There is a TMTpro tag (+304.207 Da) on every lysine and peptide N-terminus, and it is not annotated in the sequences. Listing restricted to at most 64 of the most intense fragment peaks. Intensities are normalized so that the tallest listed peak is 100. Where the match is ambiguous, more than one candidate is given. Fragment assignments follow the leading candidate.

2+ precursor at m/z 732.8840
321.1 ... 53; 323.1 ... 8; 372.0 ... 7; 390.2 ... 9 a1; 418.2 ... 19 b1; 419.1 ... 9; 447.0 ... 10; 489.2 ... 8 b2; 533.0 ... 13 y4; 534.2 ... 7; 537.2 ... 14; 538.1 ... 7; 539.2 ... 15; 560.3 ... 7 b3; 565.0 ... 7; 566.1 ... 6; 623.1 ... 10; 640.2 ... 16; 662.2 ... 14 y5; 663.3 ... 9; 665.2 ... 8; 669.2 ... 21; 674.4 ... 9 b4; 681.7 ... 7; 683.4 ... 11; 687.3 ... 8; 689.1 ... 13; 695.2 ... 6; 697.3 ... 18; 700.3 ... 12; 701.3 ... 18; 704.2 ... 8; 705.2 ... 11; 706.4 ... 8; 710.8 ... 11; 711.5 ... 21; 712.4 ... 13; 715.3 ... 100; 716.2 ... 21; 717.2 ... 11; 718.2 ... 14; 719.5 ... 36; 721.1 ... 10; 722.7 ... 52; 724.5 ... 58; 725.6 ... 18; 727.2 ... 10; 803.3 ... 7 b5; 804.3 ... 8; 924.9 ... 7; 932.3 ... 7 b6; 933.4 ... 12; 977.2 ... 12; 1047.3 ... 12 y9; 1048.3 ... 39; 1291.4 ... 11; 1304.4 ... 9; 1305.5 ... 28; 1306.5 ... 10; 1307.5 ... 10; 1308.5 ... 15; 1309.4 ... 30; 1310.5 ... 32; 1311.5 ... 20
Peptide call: IAANEETQER, 90%
PTMs: only the fixed ones
Chemical formula: C54[13C]7H102N16[15N]2O23
Theoretical neutral mass: 1463.7541 Da
Precursor mass error: -0.4 ppm
Cleavages seen: 6 of 9
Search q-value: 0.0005
Measured neutral mass: 1463.753 Da
Order taken from the database: T7-R10

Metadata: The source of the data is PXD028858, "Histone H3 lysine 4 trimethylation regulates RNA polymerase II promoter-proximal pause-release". Source species: Mus musculus. Sample details: strain: E14 embryonic stem cells, DPY30-mAID; material: cells; extract: immunoprecipitate; mixed conditions: vehicle (DMSO) 0 h and auxin 8 h; anti-RNA polymerase II and IgG control pull-downs. Protease: trypsin. MS instrument: Orbitrap Fusion Lumos | fragmentation: CID. Fragment m/z values are accurate only to about 0.5.